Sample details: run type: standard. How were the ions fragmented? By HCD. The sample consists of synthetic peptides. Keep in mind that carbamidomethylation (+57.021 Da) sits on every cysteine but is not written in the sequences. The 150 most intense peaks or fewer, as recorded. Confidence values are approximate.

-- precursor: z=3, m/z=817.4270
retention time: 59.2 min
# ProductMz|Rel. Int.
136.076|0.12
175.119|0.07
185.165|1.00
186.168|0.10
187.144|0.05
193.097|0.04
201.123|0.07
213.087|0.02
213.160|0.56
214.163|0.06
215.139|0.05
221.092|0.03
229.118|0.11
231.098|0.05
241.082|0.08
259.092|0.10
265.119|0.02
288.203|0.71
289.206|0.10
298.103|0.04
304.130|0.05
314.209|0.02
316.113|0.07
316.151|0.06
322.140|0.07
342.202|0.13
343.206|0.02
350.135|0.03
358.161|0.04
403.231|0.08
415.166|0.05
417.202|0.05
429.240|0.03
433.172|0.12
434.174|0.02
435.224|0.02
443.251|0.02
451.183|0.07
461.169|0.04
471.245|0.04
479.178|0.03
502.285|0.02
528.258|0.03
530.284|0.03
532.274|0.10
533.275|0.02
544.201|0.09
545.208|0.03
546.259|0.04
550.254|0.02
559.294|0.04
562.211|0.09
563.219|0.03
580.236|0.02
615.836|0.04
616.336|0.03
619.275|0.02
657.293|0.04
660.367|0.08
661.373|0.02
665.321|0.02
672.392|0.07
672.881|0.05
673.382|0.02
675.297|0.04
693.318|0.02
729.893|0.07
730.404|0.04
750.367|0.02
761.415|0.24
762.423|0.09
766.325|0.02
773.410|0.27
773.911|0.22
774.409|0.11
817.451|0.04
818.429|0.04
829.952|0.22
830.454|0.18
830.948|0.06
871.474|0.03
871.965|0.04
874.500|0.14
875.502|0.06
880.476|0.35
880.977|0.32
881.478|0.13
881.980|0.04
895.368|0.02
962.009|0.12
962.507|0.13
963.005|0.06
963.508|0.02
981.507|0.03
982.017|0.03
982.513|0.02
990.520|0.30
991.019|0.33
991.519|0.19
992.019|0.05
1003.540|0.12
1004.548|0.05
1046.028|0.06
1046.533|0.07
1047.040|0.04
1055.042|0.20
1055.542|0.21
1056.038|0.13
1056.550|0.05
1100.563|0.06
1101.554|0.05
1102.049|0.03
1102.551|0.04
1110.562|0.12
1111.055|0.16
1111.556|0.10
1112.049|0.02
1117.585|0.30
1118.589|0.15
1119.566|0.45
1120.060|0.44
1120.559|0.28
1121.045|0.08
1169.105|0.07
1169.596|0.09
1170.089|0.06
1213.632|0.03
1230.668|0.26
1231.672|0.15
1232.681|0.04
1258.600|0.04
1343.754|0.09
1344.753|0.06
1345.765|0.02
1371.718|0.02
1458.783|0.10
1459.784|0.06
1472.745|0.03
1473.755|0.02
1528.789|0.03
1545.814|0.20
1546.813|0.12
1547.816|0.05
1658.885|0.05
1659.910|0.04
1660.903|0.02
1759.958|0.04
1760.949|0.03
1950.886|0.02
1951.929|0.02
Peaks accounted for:
mz,ion
136.076,Y immonium
175.119,y1
185.165,a2
186.168,a2 M+1
187.144,internal TL-CO
193.097,internal GY-CO
201.123,internal LS
213.160,b2
214.163,b2 M+1
215.139,internal TL
221.092,internal GY
229.118,internal VE
231.098,internal EE-CO
241.082,internal EE-H2O
259.092,internal EE
265.119,internal YT
288.203,y2
289.206,y2 M+1
298.103,internal EEG-H2O
304.130,internal GYT-H2O
314.209,a3
316.113,internal EEG
316.151,internal LSD
322.140,internal GYT
342.202,b3
343.206,b3 M+1
350.135,internal EGY
358.161,internal VEE
403.231,y3
429.240,y7-NH3(2+)
435.224,internal GYTL
443.251,a4
451.183,internal EGYT
471.245,b4
479.178,internal EEGY
532.274,y4
533.275,y4 M+1
559.294,y9(2+)
615.836,y10(2+)
616.336,y10(2+) M+1
660.367,y5
661.373,y5 M+1
729.893,y12(2+)
761.415,y6
762.423,y6 M+1
773.410,y13(2+)
773.911,y13(2+) M+1
774.409,y13(2+) M+2
829.952,y14(2+)
830.454,y14(2+) M+1
871.474,y15-H2O(2+)
871.965,y15-NH3(2+)
874.500,y7
875.502,y7 M+1
880.476,y15(2+)
880.977,y15(2+) M+1
881.478,y15(2+) M+2
881.980,y15(2+) M+3
962.009,y16(2+)
962.507,y16(2+) M+1
963.005,y16(2+) M+2
963.508,y16(2+) M+3
981.507,y17-H2O(2+)
982.017,y17-H2O(2+) M+1
982.513,y17-H2O(2+) M+2
990.520,y17(2+)
991.019,y17(2+) M+1
991.519,y17(2+) M+2
992.019,y17(2+) M+3
1003.540,y8
1004.548,y8 M+1
1046.028,y18-H2O(2+)
1046.533,y18-H2O(2+) M+1
1047.040,y18-H2O(2+) M+2
1055.042,y18(2+)
1055.542,y18(2+) M+1
1056.038,y18(2+) M+2
1100.563,y9-NH3
1110.562,y19-H2O(2+)
1111.055,y19-H2O(2+) M+1
1111.556,y19-H2O(2+) M+2
1112.049,y19-H2O(2+) M+3
1117.585,y9
1118.589,y9 M+1
1119.566,y19(2+)
1120.060,y19(2+) M+1
1120.559,y19(2+) M+2
1169.105,y20(2+)
1213.632,y10-NH3
1230.668,y10
1231.672,y10 M+1
1232.681,y10 M+2
1343.754,y11
1344.753,y11 M+1
1345.765,y11 M+2
1458.783,y12
1459.784,y12 M+1
1528.789,y13-NH3
1545.814,y13
1546.813,y13 M+1
1547.816,y13 M+2
1658.885,y14
1759.958,y15
1760.949,y15 M+1
Peptide candidates: {"IVEEGYTLSDILNEITKEDLR": "99%"}
Mods: none
Monoisotopic mass: 2449.2588 Da
Error: +0.2 ppm
Share of listed intensity explained: 87%
Bonds covered: 20 of 20
Neutral mass: 2449.259 Da
Order not fixed by the main ion series: none